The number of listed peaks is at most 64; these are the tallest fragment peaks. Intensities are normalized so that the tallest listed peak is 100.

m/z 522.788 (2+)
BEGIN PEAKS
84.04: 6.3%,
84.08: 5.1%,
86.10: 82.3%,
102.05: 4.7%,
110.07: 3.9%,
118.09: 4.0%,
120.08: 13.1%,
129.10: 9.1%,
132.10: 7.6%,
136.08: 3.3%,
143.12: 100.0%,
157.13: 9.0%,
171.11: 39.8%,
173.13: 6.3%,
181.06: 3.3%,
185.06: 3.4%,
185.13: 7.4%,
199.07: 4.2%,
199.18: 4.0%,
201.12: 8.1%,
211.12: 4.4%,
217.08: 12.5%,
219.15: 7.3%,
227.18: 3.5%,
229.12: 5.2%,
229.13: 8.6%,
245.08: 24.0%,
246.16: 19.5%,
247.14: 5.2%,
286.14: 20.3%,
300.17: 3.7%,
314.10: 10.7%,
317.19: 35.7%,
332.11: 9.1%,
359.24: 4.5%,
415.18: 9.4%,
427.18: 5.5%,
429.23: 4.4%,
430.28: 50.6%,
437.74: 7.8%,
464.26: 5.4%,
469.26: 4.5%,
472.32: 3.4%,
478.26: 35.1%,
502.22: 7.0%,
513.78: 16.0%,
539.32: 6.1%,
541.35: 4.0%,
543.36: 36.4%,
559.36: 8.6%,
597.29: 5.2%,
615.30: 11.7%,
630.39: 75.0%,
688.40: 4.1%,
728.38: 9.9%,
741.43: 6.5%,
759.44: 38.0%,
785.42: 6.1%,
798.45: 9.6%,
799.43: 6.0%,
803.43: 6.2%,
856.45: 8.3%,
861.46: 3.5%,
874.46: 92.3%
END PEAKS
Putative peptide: GLDESLLARA
ID confidence: 99%
PTMs: none; Protein match: POU domain, class 4, transcription factor 2 (POU4F2, Q12837); Taxon: Homo sapiens; Order not fixed by the main ion series: G1-L2
Fragment matches:
imm(E-H2O)	84.04
imm(L/I)	86.10
imm(E)	102.05
a2	143.12
LA-CO internal	157.13
b2	171.11
SL-CO internal	173.13
LA internal	185.13
ES-H2O internal	199.07
LL-CO internal	199.18
SL internal	201.12
ES internal	217.08
LL internal	227.18
LD internal	229.12
y2-NH3	229.13
DE internal	245.08
y2	246.16
b3	286.14
y3-NH3	300.17
DES-H2O internal	314.10
y3	317.19
DES internal	332.11
b4	415.18
y4	430.28
y8^2	437.74
b9-H2O^2	469.26
b9^2	478.26
b5	502.22
precursor-H2O^2	513.78
y5	543.36
b6-H2O	597.29
b6	615.30
y6	630.39
b7	728.38
y7-H2O	741.43
y7	759.44
b8	799.43
y8-H2O	856.45
y8	874.46

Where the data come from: Taxonomy: Homo sapiens. Experimental condition: run type: fraction series; strain: SK-N-MC expressing HLA-A*02:01; material: cells; health: Ewing sarcoma; treatment: interferon gamma; dose: 100 IU/mL; time: 24 h; extract: HLA class I peptides (bb7.2 immunoprecipitation); fraction: 1. Prep note: protease digestion skipped. Spectra were recorded on Orbitrap Fusion using HCD fragmentation.